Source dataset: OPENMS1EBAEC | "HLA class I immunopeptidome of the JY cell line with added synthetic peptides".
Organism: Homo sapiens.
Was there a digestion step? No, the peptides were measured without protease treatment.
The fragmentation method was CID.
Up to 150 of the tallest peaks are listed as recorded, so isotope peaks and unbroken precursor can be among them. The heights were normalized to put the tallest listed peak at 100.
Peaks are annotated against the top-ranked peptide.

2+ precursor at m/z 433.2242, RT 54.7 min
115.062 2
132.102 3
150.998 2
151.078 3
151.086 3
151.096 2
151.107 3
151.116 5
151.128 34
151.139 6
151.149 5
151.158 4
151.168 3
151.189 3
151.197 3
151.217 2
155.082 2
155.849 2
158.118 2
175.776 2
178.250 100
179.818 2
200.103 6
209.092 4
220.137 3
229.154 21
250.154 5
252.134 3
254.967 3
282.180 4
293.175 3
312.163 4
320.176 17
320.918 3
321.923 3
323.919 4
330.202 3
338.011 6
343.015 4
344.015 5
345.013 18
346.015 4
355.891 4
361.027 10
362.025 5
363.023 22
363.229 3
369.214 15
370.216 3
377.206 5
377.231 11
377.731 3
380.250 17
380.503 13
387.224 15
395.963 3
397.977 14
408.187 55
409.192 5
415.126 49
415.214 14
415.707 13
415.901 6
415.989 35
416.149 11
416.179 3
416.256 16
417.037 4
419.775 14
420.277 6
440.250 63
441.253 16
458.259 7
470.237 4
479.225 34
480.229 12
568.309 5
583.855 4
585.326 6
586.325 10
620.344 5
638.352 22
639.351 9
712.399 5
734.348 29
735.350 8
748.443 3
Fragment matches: [(132.102, "y1"), (387.224, "y4"), (458.259, "y5"), (586.325, "y6"), (209.092, "b2"), (408.187, "b4"), (479.225, "b5"), (734.348, "b8"), (369.214, "y4-18"), (440.250, "y5-18"), (568.309, "y6-18"), (252.134, "a3"), (370.216, "y4-18 M+1"), (409.192, "b4 M+1"), (441.253, "y5-18 M+1"), (480.229, "b5 M+1"), (735.350, "b8 M+1")]
Likeliest peptide: [Gln->pyro-Glu]-QPAQAPGTL (prob. 99%)
Elemental formula: C38H60N10O13; Theoretical neutral mass: 864.4341 Da; Share of listed intensity explained: 31%; Bond coverage: 5 of 8; Protein's organism: Homo sapiens; Precursor neutral mass: 864.434 Da; Residues whose order the peaks leave open: Q1-P2, P6-T8